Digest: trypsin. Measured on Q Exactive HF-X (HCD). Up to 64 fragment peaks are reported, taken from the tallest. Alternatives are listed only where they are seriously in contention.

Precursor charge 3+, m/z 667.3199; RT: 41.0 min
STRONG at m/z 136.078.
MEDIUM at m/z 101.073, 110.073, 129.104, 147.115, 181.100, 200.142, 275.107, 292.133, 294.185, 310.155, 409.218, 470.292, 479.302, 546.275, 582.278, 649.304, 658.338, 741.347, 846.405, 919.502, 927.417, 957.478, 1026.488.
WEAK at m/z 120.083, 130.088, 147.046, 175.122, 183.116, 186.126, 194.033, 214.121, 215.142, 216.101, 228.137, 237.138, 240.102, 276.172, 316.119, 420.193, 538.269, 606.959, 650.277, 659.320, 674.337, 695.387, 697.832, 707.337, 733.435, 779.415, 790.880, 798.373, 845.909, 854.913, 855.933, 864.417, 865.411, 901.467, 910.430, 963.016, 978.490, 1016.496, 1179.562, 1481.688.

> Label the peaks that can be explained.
{"147.115": "y1", "294.185": "y2", "409.218": "y3", "546.275": "y4", "674.337": "y5", "901.467": "y7", "1016.496": "y8", "1179.562": "y9", "697.832": "y11²⁺", "1481.688": "y12", "741.347": "y12²⁺", "790.880": "y13²⁺", "854.913": "y14²⁺", "292.133": "b2", "420.193": "b3", "927.417": "b15²⁺", "129.104": "y1-H2O", "130.088": "y1-NH3", "276.172": "y2-H2O", "845.909": "y14-H2O²⁺", "846.405": "y14-NH3²⁺", "910.430": "y15-NH3²⁺", "275.107": "b2-NH3", "200.142": "int QV-CO", "216.101": "int SQ", "228.137": "int QV", "101.073": "Imm-Q", "110.073": "Imm-H", "120.083": "Imm-F", "136.078": "Imm-Y"}

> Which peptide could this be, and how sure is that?
YQQVSSQYDNLQHDFK
ID confidence: 99%
Close rivals: none found